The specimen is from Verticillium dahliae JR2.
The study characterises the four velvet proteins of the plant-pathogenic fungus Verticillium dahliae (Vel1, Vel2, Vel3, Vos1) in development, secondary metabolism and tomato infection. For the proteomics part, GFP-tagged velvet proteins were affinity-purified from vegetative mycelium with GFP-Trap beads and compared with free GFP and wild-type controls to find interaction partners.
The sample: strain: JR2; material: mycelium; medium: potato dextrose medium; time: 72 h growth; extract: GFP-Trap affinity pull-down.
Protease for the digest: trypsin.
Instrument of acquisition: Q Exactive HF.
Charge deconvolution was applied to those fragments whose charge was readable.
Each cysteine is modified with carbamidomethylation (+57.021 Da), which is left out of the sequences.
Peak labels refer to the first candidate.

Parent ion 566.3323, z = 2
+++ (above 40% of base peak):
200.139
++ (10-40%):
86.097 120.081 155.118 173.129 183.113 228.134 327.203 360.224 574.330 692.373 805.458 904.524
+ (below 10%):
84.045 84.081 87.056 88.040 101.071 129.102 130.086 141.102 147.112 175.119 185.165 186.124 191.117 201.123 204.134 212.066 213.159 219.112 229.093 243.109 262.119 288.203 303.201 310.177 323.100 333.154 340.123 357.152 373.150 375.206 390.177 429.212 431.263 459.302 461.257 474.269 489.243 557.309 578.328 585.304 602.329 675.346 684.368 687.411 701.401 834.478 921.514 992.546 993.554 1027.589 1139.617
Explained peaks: y1+ = 147.112, y2+ = 204.134, y3+ = 303.201, y4+ = 360.224, y5+ = 431.263, y6+ = 578.328, y7+ = 692.373, y8+ = 805.458, y9+ = 904.524, b2+ = 228.134, b3+ = 327.203, b6+ = 701.401, y1-H2O+ = 129.102, y1-NH3+ = 130.086, y2-H2O+ = 186.124, y7-NH3+ = 675.346, b3-NH3+ = 310.177, b6-NH3+ = 684.368, a1+ = 87.056, a2+ = 200.139, internal-IV-CO = 185.165, internal-FA-CO = 191.117, internal-IV = 213.159, internal-FA = 219.112, internal-NF = 262.119, internal-NFA = 333.154, internal-LNF = 375.206, internal-NFAG = 390.177, internal-VLNF = 474.269, imm K-NH3 = 84.081, imm L/I = 86.097, imm F = 120.081
Sequence: NIVLNFAGVGK, probability 99%
Theoretical neutral mass: 1130.6448 Da | Error: +4.6 ppm | Bond coverage: 9 of 10 | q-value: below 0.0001 | Precursor neutral mass: 1130.650 Da